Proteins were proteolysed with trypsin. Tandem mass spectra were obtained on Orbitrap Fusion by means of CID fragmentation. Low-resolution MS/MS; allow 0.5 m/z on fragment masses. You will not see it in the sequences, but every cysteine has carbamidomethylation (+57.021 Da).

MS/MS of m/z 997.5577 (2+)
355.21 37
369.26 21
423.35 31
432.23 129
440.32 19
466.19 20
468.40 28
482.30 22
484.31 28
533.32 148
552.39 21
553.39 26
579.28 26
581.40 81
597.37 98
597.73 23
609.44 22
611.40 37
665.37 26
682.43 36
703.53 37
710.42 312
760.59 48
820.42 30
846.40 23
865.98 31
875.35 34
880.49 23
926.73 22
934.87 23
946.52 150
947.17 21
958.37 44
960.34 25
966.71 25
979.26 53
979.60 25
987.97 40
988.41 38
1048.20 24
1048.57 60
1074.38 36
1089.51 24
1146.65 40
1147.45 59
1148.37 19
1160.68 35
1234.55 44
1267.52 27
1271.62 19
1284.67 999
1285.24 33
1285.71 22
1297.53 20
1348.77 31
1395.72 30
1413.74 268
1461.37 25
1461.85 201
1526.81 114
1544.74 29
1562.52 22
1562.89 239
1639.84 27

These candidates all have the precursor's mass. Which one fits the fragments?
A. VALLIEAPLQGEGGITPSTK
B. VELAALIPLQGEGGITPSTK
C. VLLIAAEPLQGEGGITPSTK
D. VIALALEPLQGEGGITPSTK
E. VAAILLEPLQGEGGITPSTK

Candidate E. b and y ion matches: 13 for A, 15 for B, 15 for C, 17 for D and 20 for E.

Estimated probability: 0.99
Annotation: 355.21 b4 | 432.23 y4 | 440.32 a5 | 468.40 b5 | 533.32 y5 | 553.39 a6 | 581.40 b6 | 682.43 a7 | 703.53 y7 | 710.42 b7 | 820.42 y16++ | 946.52 y10 | 1048.57 b10 | 1284.67 y13 | 1348.77 b14 | 1395.72 y14-H2O | 1413.74 y14 | 1461.85 b15 | 1526.81 y15 | 1562.89 b16 | 1639.84 y16